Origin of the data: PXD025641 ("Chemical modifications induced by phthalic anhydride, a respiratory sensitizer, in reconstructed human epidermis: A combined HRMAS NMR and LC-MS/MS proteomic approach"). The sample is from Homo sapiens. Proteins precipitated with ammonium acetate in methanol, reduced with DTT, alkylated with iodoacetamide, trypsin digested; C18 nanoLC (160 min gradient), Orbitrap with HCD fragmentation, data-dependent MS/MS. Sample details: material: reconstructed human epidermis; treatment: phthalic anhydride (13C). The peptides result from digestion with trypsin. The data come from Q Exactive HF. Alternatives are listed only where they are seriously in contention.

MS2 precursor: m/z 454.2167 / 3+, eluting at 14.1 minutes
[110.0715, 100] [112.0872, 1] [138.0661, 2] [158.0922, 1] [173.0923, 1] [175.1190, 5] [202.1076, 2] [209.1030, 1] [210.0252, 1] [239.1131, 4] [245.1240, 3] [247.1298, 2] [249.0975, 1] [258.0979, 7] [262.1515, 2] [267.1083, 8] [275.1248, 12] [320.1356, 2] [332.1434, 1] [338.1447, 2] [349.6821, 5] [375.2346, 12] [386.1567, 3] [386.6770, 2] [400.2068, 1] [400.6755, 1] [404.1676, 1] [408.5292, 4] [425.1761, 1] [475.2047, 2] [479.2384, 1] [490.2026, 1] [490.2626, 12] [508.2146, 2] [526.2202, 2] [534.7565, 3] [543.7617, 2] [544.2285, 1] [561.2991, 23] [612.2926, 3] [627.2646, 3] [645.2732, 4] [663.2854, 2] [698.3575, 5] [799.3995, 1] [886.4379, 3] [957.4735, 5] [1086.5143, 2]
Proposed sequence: HHEASTHADISR (prob. 0.99)
PTMs: none; Calculated monoisotopic mass: 1359.6280 Da; Share of listed intensity explained: 92%; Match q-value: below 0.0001; Measured neutral mass: 1359.628 Da; Residues whose order the peaks leave open: none
Ion assignments:
110.0715,imm(H)
561.2991,y(5)
275.1248,b(2)
375.2346,y(3)
490.2626,y(4)
267.1083,internal HE
175.1190,y(1)
349.6821,y(6)^2
698.3575,y(6)
957.4735,y(9)
239.1131,internal TH
645.2732,b(6)-H2O
408.5292,y(11)^3
612.2926,y(11)^2
386.1567,b(3)-H2O
245.1240,y(2)-NH3
886.4379,y(8)
534.7565,y(10)-H2O^2
663.2854,b(6)
262.1515,y(2)
247.1298,a(2)
475.2047,b(4)
320.1356,internal HEA-H2O
1086.5143,y(10)
138.0661,b(2)^2
543.7617,y(10)^2
338.1447,internal HEA
332.1434,b(6)^2
425.1761,internal HEAS
158.0922,y(1)-NH3
799.3995,y(7)
112.0872,imm(R-NH3)
404.1676,b(3)
249.0975,internal HE-H2O
479.2384,y(9)^2
209.1030,internal HA
400.6755,b(7)^2
400.2068,y(7)^2
544.2285,b(5)-H2O